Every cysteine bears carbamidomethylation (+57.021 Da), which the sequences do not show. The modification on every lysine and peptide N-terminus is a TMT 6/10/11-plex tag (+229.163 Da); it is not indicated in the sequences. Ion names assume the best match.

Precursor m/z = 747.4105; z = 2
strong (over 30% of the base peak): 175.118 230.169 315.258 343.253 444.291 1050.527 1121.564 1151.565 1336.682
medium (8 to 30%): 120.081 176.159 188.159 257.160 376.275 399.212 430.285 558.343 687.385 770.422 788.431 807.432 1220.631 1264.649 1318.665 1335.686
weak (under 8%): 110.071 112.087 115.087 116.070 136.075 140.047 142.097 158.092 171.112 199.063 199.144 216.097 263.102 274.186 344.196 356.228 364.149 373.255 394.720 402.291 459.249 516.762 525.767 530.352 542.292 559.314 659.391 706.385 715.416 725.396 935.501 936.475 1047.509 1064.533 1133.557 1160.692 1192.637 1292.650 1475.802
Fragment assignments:
Imm-R-NH3: 112.087
Imm-F: 120.081
y1-NH3+: 158.092
internal AV: 171.112
y1+: 175.118
internal VV: 199.144
internal SQ: 216.097
cleaved tag: 230.169
y2-NH3+: 257.160
internal FD: 263.102
y2+: 274.186
a1+: 315.258
b1+: 343.253
y3-NH3+: 356.228
internal TFD: 364.149
y3+: 373.255
a2+: 402.291
b2+: 430.285
y4+: 444.291
a3+: 530.352
y5-NH3+: 542.292
b3+: 558.343
y5+: 559.314
a4+: 659.391
b4+: 687.385
y6+: 706.385
b5-H2O+: 770.422
b5+: 788.431
y7+: 807.432
b6+: 935.501
y8+: 936.475
y9-NH3+: 1047.509
b7+: 1050.527
y9+: 1064.533
b8+: 1121.564
y10-H2O+: 1133.557
y10+: 1151.565
a9+: 1192.637
b9+: 1220.631
Proposed sequence: ISQETFDAVVR [very high]
Chemical formula: C63[13C]4H109N16[15N]O21; Calculated mass: 1492.8088 Da; Precursor error: -1.6 ppm; Matched intensity: 73%; Bonds covered: 10 of 10; Taxon: Nematostella vectensis; Neutral mass: 1492.806 Da; Residues the ladder does not order: none

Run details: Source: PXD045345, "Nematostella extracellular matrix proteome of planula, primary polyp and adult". The biological source of the sample is Nematostella vectensis. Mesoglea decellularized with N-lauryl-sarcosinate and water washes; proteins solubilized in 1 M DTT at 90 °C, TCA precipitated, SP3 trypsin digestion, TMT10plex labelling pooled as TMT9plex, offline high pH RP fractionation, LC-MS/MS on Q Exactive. Sample conditions: material: decellularized mesoglea (extracellular matrix). Digestion of the proteins employed trypsin. Tandem mass spectra were obtained on Q Exactive.